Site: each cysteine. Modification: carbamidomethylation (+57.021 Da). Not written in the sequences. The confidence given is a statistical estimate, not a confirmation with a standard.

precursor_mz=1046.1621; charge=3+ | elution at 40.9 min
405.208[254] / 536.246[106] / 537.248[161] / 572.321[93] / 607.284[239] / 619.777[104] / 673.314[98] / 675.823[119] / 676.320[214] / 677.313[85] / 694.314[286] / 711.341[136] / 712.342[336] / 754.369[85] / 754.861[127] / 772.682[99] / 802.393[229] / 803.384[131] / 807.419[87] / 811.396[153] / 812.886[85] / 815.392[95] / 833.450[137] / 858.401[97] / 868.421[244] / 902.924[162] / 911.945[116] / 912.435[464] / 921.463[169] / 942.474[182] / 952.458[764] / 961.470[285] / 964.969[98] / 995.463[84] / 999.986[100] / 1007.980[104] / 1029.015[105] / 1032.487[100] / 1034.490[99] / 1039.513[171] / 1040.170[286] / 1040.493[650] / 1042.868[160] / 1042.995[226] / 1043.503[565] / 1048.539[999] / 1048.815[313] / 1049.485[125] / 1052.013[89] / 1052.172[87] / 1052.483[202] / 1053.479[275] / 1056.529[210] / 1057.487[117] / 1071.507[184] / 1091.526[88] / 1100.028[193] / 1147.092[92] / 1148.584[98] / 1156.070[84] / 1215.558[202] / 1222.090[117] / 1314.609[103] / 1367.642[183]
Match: LKEQM(+15.99)ASM(+15.99)TANIASLNSVYGGMLSAMSNKG
Estimated confidence: 0.99
Modified residues: oxidation on M5 and oxidation on M8
Formula: C129H218N36O46S4
Precursor mass error: -2.0 ppm
Backbone bonds with an ion: 16 of 29
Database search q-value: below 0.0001
Fragment annotation:
405.208[254] (y4) / 536.246[106] (y5) / 537.248[161] (?) / 572.321[93] (?) / 607.284[239] (y6) / 619.777[104] (?) / 673.314[98] (?) / 675.823[119] (b12^2) / 676.320[214] (y7-H2O) / 677.313[85] (?) / 694.314[286] (y7) / 711.341[136] (b13^2) / 712.342[336] (?) / 754.369[85] (?) / 754.861[127] (b14^2) / 772.682[99] (?) / 802.393[229] (b15-H2O^2) / 803.384[131] (?) / 807.419[87] (y8) / 811.396[153] (b15^2) / 812.886[85] (?) / 815.392[95] (?) / 833.450[137] (?) / 858.401[97] (y17^2) / 868.421[244] (b16^2) / 902.924[162] (b17-H2O^2) / 911.945[116] (b17^2) / 912.435[464] (?) / 921.463[169] (?) / 942.474[182] (?) / 952.458[764] (b18-H2O^2) / 961.470[285] (b18^2) / 964.969[98] (?) / 995.463[84] (y10) / 999.986[100] (?) / 1007.980[104] (?) / 1029.015[105] (?) / 1032.487[100] (?) / 1034.490[99] (y11-H2O) / 1039.513[171] (?) / 1040.170[286] (prec-H2O^3) / 1040.493[650] (prec-NH3^3) / 1042.868[160] (?) / 1042.995[226] (b19^2) / 1043.503[565] (?) / 1048.539[999] (?) / 1048.815[313] (?) / 1049.485[125] (?) / 1052.013[89] (?) / 1052.172[87] (?) / 1052.483[202] (b9) / 1053.479[275] (?) / 1056.529[210] (?) / 1057.487[117] (?) / 1071.507[184] (b20^2) / 1091.526[88] (b21-NH3^2) / 1100.028[193] (b21^2) / 1147.092[92] (?) / 1148.584[98] (?) / 1156.070[84] (?) / 1215.558[202] (y12) / 1222.090[117] (b23^2) / 1314.609[103] (y13) / 1367.642[183] (?)

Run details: organism=Flavobacterium sp. F52. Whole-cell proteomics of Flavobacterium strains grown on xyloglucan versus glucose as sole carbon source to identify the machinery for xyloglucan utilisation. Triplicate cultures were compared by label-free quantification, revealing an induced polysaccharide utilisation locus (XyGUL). Experimental condition: strain: DSM2064 (UW101); material: whole cells; medium: minimal A medium with glucose. The protease used was trypsin. Which instrument? Orbitrap Fusion.